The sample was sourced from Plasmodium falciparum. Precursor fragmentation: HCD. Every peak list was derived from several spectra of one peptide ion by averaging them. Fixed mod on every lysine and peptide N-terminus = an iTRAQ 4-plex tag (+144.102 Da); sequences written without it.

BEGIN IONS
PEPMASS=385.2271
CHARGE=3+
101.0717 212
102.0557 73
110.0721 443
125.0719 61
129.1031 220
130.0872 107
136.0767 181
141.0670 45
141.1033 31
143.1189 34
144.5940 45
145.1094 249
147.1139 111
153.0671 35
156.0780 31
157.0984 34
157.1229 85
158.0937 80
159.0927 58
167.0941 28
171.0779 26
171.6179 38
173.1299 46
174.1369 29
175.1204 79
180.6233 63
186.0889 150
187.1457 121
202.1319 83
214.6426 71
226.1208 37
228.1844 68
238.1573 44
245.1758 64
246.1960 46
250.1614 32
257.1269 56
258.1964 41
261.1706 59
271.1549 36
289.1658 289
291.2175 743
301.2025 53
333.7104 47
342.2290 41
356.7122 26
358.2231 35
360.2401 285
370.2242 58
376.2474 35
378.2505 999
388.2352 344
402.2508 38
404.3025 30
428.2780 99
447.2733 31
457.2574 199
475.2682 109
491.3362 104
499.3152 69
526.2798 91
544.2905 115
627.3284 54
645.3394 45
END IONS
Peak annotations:
y1	291.2175
y2	378.2505
y3	491.3362
b1	202.1319
b2	289.1658
b3	388.2352
b4	475.2682
y2-H2O(2+)	180.6233
b2-H2O	271.1549
b3-H2O	370.2242
b4-H2O	457.2574
b5-H2O	544.2905
b6-H2O	645.3394
a1	174.1369
a2	261.1706
a3	360.2401
a4	447.2733
tag ion	145.1094
Potential peptides: {"GSVSSTISK": "confident, 99%"}
Mods: only the fixed ones
Formula: C43[13C]6H88N12[15N]2O17
Calculated monoisotopic mass: 1152.6594 Da
Intensity explained: 53%